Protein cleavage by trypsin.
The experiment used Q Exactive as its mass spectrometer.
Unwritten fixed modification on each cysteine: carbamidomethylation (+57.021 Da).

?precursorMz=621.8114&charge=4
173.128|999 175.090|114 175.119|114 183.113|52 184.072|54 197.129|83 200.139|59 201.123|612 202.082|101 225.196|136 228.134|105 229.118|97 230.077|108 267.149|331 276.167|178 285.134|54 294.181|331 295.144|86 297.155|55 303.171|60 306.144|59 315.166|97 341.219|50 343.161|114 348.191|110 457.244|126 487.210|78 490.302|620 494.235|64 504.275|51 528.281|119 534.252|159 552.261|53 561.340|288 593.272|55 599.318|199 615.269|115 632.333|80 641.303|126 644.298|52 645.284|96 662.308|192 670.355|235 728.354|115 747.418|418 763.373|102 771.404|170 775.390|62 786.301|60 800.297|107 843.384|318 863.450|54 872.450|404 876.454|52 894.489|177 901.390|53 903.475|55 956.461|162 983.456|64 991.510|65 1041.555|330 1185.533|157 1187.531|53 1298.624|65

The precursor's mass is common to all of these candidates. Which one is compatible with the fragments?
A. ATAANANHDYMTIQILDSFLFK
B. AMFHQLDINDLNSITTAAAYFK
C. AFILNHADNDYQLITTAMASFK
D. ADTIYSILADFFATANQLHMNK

Option B, AMFHQLDINDLNSITTAAAYFK.

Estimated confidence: 0.99
Fragment assignments:
ion	m/z
a2	175.090
y2	294.181
LNS-H2O internal	297.155
AAY internal	306.144
LNS internal	315.166
DIN internal	343.161
y3	457.244
b4	487.210
HQLD internal	494.235
y4	528.281
b10++	593.272
y5	599.318
b5	615.269
b11-NH3++	641.303
y6	670.355
b6	728.354
y7	771.404
b7	843.384
y8	872.450
b8	956.461
b10	1185.533
b11	1298.624
Another precursor seems to contribute: TVFFWAPVFK, 2+, precursor 621.34. Ions: b2 201.123, b3 348.191, y4 490.302, y5 561.340, y6 747.418, y7 894.489, y8 1041.555